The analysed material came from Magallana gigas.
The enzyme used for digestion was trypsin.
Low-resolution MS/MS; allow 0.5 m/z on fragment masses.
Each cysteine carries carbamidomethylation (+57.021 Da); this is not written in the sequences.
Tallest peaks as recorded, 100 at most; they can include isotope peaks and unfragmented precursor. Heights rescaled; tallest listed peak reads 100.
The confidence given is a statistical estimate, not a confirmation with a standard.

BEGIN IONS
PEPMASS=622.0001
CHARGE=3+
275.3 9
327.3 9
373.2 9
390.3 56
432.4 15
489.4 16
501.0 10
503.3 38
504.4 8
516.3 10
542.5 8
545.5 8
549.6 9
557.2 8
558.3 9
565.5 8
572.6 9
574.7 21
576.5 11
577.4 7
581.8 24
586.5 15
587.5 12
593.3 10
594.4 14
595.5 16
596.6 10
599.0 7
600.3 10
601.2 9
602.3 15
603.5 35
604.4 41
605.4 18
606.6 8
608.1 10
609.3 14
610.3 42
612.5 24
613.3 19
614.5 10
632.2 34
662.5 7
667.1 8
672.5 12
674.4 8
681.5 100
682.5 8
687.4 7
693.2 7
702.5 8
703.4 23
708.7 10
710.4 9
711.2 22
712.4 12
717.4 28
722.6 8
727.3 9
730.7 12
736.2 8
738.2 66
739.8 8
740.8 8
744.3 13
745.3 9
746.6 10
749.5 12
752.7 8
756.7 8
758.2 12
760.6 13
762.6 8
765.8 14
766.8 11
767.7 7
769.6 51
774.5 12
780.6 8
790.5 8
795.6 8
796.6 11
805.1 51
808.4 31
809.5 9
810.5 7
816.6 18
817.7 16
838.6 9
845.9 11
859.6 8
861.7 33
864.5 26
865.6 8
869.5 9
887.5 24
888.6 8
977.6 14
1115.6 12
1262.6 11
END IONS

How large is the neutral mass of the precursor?
Using (m/z − 1.00728) × 3, the mass is 1862.978 Da.

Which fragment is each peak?
y2 +QK: 275.3
y3 +D: 390.3
y4 +L: 503.3
y5 +V: 602.3
y6 +F: 749.5
y7 +D: 864.5
y8 +I: 977.6
y14^2: 769.6
y15^2 +A: 805.1
y16^2 +L: 861.7
b4: 327.3
b7 +GGT: 542.5
b9 +TM: 774.5
b10 +I: 887.5
b11^2 +I: 501.0
b12 +D: 1115.6
b12^2: 558.3
b13 +F: 1262.6
b13^2: 632.2
b14^2 +V: 681.5
b15^2 +L: 738.2
b16^2 +D: 795.6
b17^2 +Q: 859.6
y3-NH3: 373.2
y4 iso1: 504.4
y7 iso1: 865.6
b10 iso1: 888.6

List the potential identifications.
AALAGGTTMIIDFVLDQK
Estimated probability: 0.99